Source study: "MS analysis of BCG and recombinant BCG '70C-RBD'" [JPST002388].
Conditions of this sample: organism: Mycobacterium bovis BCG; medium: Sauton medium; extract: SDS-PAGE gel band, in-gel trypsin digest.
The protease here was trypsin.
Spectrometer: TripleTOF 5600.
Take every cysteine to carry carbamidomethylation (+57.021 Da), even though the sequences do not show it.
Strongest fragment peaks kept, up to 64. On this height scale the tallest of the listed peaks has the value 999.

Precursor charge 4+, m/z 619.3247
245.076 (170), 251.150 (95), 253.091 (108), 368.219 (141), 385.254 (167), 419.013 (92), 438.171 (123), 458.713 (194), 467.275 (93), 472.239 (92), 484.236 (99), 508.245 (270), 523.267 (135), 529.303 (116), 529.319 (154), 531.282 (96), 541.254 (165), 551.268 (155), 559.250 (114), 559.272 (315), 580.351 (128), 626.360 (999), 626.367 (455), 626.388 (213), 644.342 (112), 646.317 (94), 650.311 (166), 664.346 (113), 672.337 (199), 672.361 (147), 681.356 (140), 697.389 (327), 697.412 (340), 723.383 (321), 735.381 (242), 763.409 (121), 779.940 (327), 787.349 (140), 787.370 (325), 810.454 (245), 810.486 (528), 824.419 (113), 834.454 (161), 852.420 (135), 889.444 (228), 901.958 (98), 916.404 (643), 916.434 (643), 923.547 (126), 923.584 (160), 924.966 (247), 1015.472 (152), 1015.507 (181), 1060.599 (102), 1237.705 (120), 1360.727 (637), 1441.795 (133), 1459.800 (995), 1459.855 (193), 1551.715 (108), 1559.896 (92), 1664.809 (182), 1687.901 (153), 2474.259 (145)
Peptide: M(+15.99)RPASLDEVVGQDHLLAPGSPLR (0.99)
Elemental formula: C106H176N32O34S
Error: -2.0 ppm
Backbone bonds with an ion: 15 of 22
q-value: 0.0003
Observed mass: 2473.270 Da
Stretches of unproven order: M1-A4, G11-Q12, G19-S20, P21-R23
Peak identities: 626.360: y6, 1459.800: y14, 916.404: b8, 916.434: b17-17^2, 1360.727: y13, 810.486: y8, 697.389: y7, 779.940: y15^2, 787.370: b7, 723.383: b7-64, 559.272: b5, 508.245: b9^2, 924.966: b17^2, 889.444: b16^2, 458.713: b8^2, 1664.809: b15, 245.076: int DE, 385.254: y3, 650.311: b12^2, 541.254: b5-18, 923.584: y9, 1687.901: y16, 1015.472: b9, 672.361: b6, 2474.259: parent, 368.219: y3-17, 852.420: b8-64, 1441.795: y14-18, 438.171: int GQDH, 529.303: y5, 824.419: b15-17^2, 1551.715: b14, 253.091: int DH, 1060.599: y10, 484.236: int PASLD, 901.958: y17^2, 251.150: int HL, 472.239: b4